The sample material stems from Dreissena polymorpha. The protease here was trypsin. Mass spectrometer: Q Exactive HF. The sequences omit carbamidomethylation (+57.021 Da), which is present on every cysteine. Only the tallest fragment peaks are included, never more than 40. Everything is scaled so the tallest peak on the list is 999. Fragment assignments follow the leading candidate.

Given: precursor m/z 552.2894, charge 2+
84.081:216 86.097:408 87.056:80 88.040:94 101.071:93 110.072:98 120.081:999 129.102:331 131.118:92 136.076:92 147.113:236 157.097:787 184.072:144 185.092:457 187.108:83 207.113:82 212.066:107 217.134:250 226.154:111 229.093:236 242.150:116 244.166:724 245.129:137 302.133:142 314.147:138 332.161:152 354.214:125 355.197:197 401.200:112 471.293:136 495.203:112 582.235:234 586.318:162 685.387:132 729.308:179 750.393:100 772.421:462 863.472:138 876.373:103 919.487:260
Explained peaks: {"imm K-NH3": 84.081, "imm D": 88.040, "imm Q": 101.071, "imm F": 120.081, "y1-H2O": 129.102, "y1": 147.113, "a2": 157.097, "b2": 185.092, "internal-SV": 187.108, "internal-PF-CO": 217.134, "y2-H2O": 226.154, "y2": 244.166, "internal-PF": 245.129, "internal-SVD": 302.133, "b3-H2O": 314.147, "b3": 332.161, "y3-H2O": 354.214, "y3-NH3": 355.197, "internal-SVDV": 401.200, "y4": 471.293, "y5": 586.318, "y6": 685.387, "y7": 772.421, "y8": 919.487}
Top hit: SPFSVDVQPK, probability 0.99
Calculated monoisotopic mass: 1102.5659 Da; Intensity explained: 74%; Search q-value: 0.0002; Residues the ladder does not order: S1-P2, V7-Q8
Likely also present: NNFFSGCMK, charge 2, m/z 552.73; its peaks: b2 229.093, y4 495.203, y5 582.235, y6 729.308, y7 876.373